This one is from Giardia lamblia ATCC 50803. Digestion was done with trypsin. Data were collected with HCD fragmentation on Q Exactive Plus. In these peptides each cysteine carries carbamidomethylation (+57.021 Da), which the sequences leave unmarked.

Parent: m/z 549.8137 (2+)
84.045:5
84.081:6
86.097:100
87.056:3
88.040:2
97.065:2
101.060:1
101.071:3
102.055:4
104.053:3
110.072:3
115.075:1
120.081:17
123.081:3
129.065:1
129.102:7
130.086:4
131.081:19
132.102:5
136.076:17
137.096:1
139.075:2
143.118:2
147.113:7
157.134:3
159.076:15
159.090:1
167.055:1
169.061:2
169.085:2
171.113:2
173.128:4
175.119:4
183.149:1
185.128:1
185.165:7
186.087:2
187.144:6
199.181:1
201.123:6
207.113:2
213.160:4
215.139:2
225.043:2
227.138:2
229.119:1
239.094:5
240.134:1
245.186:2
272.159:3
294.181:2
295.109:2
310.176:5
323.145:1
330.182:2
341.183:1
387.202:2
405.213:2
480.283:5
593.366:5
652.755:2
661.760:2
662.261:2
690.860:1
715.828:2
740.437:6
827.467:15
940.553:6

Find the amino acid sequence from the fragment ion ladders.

With m/z 549.8137 and charge 2+, the precursor has a neutral mass of 1097.613 Da.

y ladder, read from the C-terminal end, beginning with water plus a proton (19.018):
y1 147.113: +128.095 = K
y2 310.176: +163.063 = Y
y4 480.283: +170.107 = maybe A + V, or G + L/I; order not shown
y5 593.366: +113.083 = L/I
y6 740.437: +147.071 = F
y7 827.467: +87.030 = S
y8 940.553: +113.086 = L/I
How far from the last y ion to MH+? 158.07 = maybe A + S, or G + T; order not shown

Here is the b series, read from the N-terminus and starting from a proton (1.007):
b2 159.076: +158.069 = maybe A + S, or G + T; order not shown
b3 272.159: +113.083 = L/I

Together the steps give {158.069}LSFL{170.107}YK, with each open stretch written as its mass. L stands for leucine or isoleucine, which have the same mass.

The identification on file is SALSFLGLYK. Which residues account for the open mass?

SA weighs 158.069, for the gap of 158.069.
GL weighs 170.106, for the gap of 170.107.
Its calculated mass is 1097.612 Da, and the precursor gives 1097.613.

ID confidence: firm, 99%
Fragment matches:
| m/z | ion |
|---|---|
| 84.081 | immonium K-17 |
| 86.097 | immonium L/I |
| 120.081 | immonium F |
| 129.102 | y1-18 |
| 130.086 | y1-17 |
| 131.081 | a2 |
| 136.076 | immonium Y |
| 143.118 | internal LG-28 |
| 147.113 | y1 |
| 157.134 | internal AL-28 |
| 159.076 | b2 |
| 171.113 | internal LG |
| 173.128 | internal LS-28 |
| 185.128 | internal AL |
| 201.123 | internal LS |
| 272.159 | b3 |
| 310.176 | y2 |
| 341.183 | b4-18 |
| 405.213 | internal SFLG |
| 480.283 | y4 |
| 593.366 | y5 |
| 740.437 | y6 |
| 827.467 | y7 |
| 940.553 | y8 |